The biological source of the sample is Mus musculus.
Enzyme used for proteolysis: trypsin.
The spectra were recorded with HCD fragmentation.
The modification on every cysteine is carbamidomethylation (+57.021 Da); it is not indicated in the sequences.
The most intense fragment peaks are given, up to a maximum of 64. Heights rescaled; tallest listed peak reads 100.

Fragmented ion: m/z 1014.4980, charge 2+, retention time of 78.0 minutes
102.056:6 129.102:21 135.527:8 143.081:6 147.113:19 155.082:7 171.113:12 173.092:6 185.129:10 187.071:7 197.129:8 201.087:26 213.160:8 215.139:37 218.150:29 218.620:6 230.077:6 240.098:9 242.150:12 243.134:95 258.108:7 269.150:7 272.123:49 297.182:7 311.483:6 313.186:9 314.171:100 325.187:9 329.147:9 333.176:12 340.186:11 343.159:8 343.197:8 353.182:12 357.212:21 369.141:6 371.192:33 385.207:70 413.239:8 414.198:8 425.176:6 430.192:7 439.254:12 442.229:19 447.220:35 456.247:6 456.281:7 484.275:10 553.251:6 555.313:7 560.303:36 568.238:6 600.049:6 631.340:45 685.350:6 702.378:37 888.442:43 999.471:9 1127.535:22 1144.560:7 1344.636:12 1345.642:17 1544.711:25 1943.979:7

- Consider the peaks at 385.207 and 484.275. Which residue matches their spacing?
  Delta = 99.068; match: valine (V) (residue mass 99.068).

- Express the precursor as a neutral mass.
  In daltons, 2026.981, from (m/z − 1.00728) × 2.

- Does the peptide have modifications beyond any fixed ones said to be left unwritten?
  No.

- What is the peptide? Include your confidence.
  LEAAVAEAEQQGEAALNDAK 0.95; LEGAIAEAEQQGEAALNDAK 0.05
The fragments do not clearly separate these candidates.

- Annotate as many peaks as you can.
  imm E (102.056) | y1-H2O (129.102) | internal-AA (143.081) | y1 (147.113) | internal-AV (171.113) | internal-EA-CO (173.092) | internal-AL (185.129) | internal-GE (187.071) | internal-EA (201.087) | a2 (215.139) | y2 (218.150) | internal-ND (230.077) | internal-EQ-H2O (240.098) | internal-AAV (242.150) | b2 (243.134) | internal-EQ (258.108) | internal-EAA (272.123) | internal-AAVA (313.186) | b3 (314.171) | internal-AEQ (329.147) | y3 (333.176) | internal-LND (343.159) | a4 (357.212) | internal-EAAV (371.192) | b4 (385.207) | internal-ALND (414.198) | y4-NH3 (430.192) | y4 (447.220) | a5 (456.281) | b5 (484.275) | b6 (555.313) | y5 (560.303) | y6 (631.340) | y7-NH3 (685.350) | y7 (702.378) | y9 (888.442) | y10-NH3 (999.471) | y11-NH3 (1127.535) | y11 (1144.560) | y13 (1344.636) | y13 isotope (1345.642) | y15 (1544.711)